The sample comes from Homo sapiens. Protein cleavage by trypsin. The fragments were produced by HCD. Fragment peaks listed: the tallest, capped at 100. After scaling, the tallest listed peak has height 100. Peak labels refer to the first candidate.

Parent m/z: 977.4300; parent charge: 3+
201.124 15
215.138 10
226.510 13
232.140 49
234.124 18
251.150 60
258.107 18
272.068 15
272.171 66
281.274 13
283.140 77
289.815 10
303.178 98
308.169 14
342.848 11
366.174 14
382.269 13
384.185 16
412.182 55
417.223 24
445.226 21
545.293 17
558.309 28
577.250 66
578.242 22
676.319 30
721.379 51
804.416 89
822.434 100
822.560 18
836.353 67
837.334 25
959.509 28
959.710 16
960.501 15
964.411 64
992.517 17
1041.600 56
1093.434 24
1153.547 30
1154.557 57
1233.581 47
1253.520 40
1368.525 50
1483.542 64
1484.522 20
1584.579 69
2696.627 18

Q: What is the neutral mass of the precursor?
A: Neutral mass: 2929.268 Da; formula: (m/z − 1.00728) × 3.

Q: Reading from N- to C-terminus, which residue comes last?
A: Residue: arginine (R).

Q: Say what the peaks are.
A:
b7 822.434
y3 303.178
b7-18 804.416
int PGQ 283.140
y13 1584.579
y7 836.353
y5 577.250
y8 964.411
y12 1483.542
b2 251.150
int PGQE 412.182
b6 721.379
y11 1368.525
y2 232.140
b11 1233.581
y6 676.319
b5 558.309
y9 1093.434
y4 417.223
b4 445.226
int QE 258.107
int TPGQ 384.185
b3 308.169
int IT 215.138

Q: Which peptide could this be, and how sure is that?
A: LHGHLYTPGQEITN[+0.9840]DC[+57.0215]EQC[+57.0215]VC[+57.0215]NAGR [probable, 95%] / LHGHLYTPGQEITNDC[+57.0215]EQC[+57.0215]VC[+57.0215]NAGR at M+1 [unlikely, 5%]